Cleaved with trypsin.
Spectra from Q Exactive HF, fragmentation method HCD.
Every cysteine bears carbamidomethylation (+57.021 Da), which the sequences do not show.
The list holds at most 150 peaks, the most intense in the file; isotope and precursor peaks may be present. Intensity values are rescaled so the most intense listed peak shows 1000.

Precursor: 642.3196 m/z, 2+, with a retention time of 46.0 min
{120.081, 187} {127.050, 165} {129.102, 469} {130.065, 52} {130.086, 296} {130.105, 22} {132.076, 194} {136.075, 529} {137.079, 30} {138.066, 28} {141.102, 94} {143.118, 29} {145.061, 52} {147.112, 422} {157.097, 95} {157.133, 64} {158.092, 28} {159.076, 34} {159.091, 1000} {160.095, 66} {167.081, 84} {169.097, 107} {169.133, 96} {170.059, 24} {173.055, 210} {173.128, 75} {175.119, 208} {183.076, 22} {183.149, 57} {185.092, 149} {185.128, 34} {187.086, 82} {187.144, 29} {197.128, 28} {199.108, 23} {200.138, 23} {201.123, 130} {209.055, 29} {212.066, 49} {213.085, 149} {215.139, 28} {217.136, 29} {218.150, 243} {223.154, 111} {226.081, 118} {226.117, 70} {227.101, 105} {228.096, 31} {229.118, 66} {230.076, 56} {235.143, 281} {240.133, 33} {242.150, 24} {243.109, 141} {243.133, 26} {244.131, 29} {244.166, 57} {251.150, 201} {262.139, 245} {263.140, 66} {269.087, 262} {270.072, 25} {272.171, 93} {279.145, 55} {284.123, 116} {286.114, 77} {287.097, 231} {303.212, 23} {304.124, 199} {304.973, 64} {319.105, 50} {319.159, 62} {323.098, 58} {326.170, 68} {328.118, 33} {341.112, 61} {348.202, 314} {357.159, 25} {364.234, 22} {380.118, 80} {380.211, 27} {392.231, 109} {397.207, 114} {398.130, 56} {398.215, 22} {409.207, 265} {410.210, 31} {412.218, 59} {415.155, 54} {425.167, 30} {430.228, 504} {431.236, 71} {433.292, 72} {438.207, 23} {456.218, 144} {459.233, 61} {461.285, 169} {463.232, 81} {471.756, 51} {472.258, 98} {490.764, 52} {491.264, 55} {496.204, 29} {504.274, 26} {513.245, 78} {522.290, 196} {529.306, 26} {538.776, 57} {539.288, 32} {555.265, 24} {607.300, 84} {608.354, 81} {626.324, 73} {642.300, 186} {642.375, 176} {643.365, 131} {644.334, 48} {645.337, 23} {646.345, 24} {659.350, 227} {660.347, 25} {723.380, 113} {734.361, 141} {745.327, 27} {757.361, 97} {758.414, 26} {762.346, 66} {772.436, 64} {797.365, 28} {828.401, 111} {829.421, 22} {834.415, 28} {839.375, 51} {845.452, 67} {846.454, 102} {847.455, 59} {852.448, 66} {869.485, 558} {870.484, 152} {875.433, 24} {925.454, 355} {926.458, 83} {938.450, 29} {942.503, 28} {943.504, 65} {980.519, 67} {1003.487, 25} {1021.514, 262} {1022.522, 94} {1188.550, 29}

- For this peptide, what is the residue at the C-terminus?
  K (lysine).

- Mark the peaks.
  147.112 = y1, 262.139 = y2, 409.207 = y3, 522.290 = y4, 659.350 = y5, 772.436 = y6, 869.485 = y7, 173.055 = b2, 287.097 = b3, 415.155 = b4, 762.346 = b7, 875.433 = b8, 129.102 = y1-18, 130.086 = y1-17, 244.131 = y2-18, 504.274 = y4-18, 980.519 = y8-17, 490.764 = y8-17^2, 269.087 = b3-18, 270.072 = b3-17, 398.130 = b4-17, 745.327 = b7-17, 145.061 = a2, 348.202 = int PLH, 364.234 = int LHI, 398.215 = int HIF, 461.285 = int PLHI, 513.245 = int HIFD, 608.354 = int PLHIF, 723.380 = int PLHIFD, 120.081 = imm. F, 130.105 = y1-18 iso1, 263.140 = y2 iso1, 410.210 = y3 iso1, 491.264 = y8-17^2 iso1, 870.484 = y7 iso1

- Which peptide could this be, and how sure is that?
  GDNQPLHIFDK
Match confidence: very strong
Likely co-fragmented peptide: DGWPAMGIHGDK, charge 2, m/z 642.29; its peaks: 319.159 = y3, 456.218 = y4, 626.324 = y6, 757.361 = y7, 828.401 = y8, 925.454 = y9